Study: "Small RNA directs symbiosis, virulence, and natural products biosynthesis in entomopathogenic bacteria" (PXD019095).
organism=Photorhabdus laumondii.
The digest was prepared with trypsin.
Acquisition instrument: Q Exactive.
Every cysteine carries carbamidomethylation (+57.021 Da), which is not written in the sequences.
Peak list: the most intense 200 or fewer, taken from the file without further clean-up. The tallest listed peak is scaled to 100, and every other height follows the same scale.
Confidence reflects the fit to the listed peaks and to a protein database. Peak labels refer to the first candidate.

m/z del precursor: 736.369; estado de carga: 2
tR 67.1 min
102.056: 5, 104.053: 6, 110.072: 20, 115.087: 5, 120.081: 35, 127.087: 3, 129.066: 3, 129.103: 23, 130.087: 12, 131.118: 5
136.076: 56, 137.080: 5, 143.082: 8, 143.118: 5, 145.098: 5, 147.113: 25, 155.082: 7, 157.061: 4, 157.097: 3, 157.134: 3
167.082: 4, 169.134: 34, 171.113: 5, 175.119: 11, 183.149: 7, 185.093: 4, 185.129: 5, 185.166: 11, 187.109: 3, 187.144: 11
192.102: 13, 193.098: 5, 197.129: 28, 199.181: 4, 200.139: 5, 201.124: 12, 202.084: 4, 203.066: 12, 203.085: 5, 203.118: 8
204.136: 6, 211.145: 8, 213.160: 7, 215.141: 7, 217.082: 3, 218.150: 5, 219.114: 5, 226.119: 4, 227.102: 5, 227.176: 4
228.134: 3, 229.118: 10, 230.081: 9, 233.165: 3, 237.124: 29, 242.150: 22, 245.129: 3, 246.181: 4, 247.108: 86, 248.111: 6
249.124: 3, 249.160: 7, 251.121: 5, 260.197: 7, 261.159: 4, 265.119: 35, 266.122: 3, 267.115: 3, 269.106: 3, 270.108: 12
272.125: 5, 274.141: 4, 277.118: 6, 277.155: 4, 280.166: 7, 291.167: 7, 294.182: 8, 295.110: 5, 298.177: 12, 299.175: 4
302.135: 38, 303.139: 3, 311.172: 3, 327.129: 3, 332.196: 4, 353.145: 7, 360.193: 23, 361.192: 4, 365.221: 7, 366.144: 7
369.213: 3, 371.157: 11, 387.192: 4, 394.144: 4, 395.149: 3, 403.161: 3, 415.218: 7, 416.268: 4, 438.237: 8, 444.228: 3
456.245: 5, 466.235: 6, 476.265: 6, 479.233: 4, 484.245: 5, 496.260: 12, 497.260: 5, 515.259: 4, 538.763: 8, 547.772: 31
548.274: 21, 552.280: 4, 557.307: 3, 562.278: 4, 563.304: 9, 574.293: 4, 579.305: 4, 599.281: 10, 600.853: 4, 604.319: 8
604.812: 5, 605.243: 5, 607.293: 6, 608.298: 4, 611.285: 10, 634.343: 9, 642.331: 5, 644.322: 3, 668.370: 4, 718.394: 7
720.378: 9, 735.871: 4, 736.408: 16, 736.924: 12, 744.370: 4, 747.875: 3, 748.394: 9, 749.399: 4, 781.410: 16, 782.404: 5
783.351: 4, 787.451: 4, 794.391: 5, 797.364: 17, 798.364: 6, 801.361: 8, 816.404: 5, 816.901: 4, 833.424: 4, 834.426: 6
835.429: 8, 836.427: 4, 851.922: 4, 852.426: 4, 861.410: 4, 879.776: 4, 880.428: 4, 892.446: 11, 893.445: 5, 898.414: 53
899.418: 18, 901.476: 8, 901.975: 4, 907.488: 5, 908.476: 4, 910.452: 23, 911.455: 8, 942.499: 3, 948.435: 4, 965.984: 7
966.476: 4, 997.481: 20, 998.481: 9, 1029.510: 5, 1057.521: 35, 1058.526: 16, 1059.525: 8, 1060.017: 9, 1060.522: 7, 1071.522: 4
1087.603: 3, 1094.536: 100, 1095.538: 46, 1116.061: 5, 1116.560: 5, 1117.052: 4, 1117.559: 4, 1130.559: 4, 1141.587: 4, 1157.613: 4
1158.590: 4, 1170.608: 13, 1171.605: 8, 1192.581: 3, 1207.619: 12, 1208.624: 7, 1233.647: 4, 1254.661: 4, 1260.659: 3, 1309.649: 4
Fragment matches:
147.113  y1 +K
294.182  y2 +F
365.221  y3 +A
496.260  y4 +M
611.285  y5 +D
797.364  y6 +W
898.414  y7 +T
997.481  y8 +V
1094.536  y9 +P
547.772  y9(2+)
1207.619  y10 +L
604.319  y10(2+)
265.119  b2 +YT
129.103  y1-18
130.087  y1-17
277.155  y2-17
479.233  y4-17
538.763  y9-18(2+)
247.108  b2-18
360.193  b3-18
237.124  a2
169.134  internal PV-28
183.149  internal LP-28
187.144  internal TL-28
197.129  internal PV
201.124  internal VT
203.085  internal MA
211.145  internal LP
215.141  internal TL
219.114  internal AF
280.166  internal PVT-18
298.177  internal PVT
403.161  internal TWD
599.281  internal PVTWD
104.053  M immonium
120.081  F immonium
136.076  Y immonium
137.080  Y immonium iso1
248.111  b2-18 iso1
266.122  b2 iso1
361.192  b3-18 iso1
497.260  y4 iso1
548.274  y9(2+) iso1
604.812  y10(2+) iso1
798.364  y6 iso1
899.418  y7 iso1
998.481  y8 iso1
1095.538  y9 iso1
1208.624  y10 iso1
Proposed peptides:
1) YTLPVTWDMAFK | 0.99
Theoretical neutral mass: 1470.7217 Da; Share of listed intensity explained: 49%; Bonds covered: 10 of 11; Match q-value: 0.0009; Protein match: Two-component system QseEF-associated lipoprotein QseG (qseG, A0A6L9JWD5); Protein's organism: Photorhabdus laumondii; Observed mass: 1470.723 Da; Order not shown by the fragments: Y1-T2